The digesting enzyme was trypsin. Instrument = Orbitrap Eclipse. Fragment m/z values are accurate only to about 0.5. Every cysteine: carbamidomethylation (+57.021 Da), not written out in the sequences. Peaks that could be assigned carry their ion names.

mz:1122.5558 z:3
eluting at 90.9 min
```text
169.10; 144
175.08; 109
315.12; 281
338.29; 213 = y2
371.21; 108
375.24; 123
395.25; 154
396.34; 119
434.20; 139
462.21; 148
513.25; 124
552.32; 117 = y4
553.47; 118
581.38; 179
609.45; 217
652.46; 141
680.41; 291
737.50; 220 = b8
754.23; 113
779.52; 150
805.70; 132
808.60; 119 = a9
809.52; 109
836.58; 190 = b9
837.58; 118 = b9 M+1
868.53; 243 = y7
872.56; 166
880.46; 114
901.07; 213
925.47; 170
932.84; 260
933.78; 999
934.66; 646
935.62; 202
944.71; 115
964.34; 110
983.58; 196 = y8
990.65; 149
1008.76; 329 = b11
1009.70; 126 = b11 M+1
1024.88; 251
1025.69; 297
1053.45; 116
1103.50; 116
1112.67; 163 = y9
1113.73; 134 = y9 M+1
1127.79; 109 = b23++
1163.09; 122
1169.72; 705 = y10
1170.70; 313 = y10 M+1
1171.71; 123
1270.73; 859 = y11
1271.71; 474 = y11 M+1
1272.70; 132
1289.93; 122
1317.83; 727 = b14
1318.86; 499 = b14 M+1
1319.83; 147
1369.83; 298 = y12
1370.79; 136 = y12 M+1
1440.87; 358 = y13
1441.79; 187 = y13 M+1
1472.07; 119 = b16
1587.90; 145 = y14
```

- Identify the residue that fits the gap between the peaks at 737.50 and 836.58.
  Gap: 99.08 | Match: valine (V) | Residue mass: 99.07

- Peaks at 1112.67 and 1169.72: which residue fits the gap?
  The gap comes to 57.05. The residue that fits is glycine (G), residue mass 57.02.

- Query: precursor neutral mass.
  The expression (m/z − 1.00728) × 3 evaluates to 3364.646 Da.

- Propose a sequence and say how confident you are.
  {"SASAPSVHVTALPVPGCFFAVTGEDSQTTIYR": "high"}

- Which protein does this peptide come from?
  ER membrane protein complex subunit 1 (TGME49_205740, S8F8Q7), residues 350 to 381.

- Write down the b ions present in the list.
  b8, b9, b11, b14, b16 and b23.

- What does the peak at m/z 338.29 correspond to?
  The peak at m/z 338.29 belongs to y2, i.e. the last 2 residues (YR), charge 1+.

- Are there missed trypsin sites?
  Missed sites: 0.